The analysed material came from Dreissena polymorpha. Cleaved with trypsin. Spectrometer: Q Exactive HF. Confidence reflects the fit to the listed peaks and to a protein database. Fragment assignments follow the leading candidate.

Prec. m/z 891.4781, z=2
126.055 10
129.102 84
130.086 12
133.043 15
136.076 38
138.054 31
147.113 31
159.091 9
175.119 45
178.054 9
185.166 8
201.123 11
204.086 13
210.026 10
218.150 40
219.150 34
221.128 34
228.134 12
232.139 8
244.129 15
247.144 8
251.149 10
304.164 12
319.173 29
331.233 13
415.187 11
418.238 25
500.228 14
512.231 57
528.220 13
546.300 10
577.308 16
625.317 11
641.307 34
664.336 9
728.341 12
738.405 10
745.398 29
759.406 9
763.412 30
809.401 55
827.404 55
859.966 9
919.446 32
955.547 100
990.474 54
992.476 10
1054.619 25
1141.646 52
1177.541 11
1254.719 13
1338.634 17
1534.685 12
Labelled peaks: 147.113 = y1+ +K, 218.150 = y2+ +A, 331.233 = y3+ +I, 955.547 = y9+, 1054.619 = y10+ +V, 1141.646 = y11+ +S, 1254.719 = y12+ +L, 244.129 = b3+ +TAA, 528.220 = b5+ +M(ox)H, 641.307 = b6+ +L, 728.341 = b7+ +S, 827.404 = b8+ +V, 1338.634 = b13+, 129.102 = y1-H2O+, 130.086 = y1-NH3+, 201.123 = y2-NH3+, 577.308 = b6-CH4SO+, 664.336 = b7-CH4SO+, 763.412 = b8-CH4SO+, 809.401 = b8-H2O+, 500.228 = a5+, 251.149 = internal-HL, 512.231 = internal-PLGED, 625.317 = internal-PLGEDI
Interpretation: TAAM(ox)HLSVPLGEDIIAK
Confidence in the match: very high
Explained intensity: 57%; Source protein: NTR domain-containing protein (DPMN_172131, A0A9D4E2J1); Protein positions: 506-522; Species: Dreissena polymorpha; Neutral mass: 1780.942 Da; Order not fixed by the main ion series: T1-A3, M4-H5, P9-D13